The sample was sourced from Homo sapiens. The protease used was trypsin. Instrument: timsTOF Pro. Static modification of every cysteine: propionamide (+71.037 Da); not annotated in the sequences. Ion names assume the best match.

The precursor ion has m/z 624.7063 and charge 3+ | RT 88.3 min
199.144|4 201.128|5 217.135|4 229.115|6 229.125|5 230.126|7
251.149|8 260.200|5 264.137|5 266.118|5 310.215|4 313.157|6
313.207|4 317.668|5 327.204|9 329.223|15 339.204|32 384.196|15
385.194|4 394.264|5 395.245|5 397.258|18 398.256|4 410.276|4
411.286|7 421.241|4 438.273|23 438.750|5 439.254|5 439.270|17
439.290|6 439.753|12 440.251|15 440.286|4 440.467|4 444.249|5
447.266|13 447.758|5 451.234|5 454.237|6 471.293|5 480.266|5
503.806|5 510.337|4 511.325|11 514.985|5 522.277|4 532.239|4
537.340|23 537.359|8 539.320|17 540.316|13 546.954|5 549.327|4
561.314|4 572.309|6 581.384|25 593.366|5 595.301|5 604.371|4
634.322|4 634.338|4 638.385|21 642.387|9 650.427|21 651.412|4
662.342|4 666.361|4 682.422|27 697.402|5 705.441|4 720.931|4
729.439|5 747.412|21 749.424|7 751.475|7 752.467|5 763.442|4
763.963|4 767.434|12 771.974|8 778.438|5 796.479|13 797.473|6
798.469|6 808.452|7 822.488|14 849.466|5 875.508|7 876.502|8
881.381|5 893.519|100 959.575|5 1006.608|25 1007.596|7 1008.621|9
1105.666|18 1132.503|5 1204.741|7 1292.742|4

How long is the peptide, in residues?
17 residues.

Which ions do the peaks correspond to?
* 260.200 = y2 +LK
* 397.258 = y3 +H
* 510.337 = y4 +L
* 581.384 = y5 +A
* 682.422 = y6 +T
* 796.479 = y7 +N
* 893.519 = y8 +P
* 447.266 = y8^2
* 1006.608 = y9 +L
* 503.806 = y9^2
* 1105.666 = y10 +V
* 1204.741 = y11 +V
* 771.974 = y14^2 +PLQ
* 514.985 = y14^3
* 822.488 = y15^2 +T
* 229.115 = b2 +DI
* 767.434 = b7
* 875.508 = y8-H2O
* 876.502 = y8-NH3
* 438.750 = y8-NH3^2
* 749.424 = b7-H2O
* 849.466 = b8-NH3
* 310.215 = int. VLP
* 327.204 = int. QVV
* 339.204 = int. PLQ
* 438.273 = int. PLQV
* 440.251 = int. TPLQ
* 440.286 = int. LQVV
* 537.340 = int. PLQVV
* 650.427 = int. PLQVVL
* 439.254 = y8-NH3^2 iso1

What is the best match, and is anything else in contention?
1) DITPLQVVLPNTALHLK 99%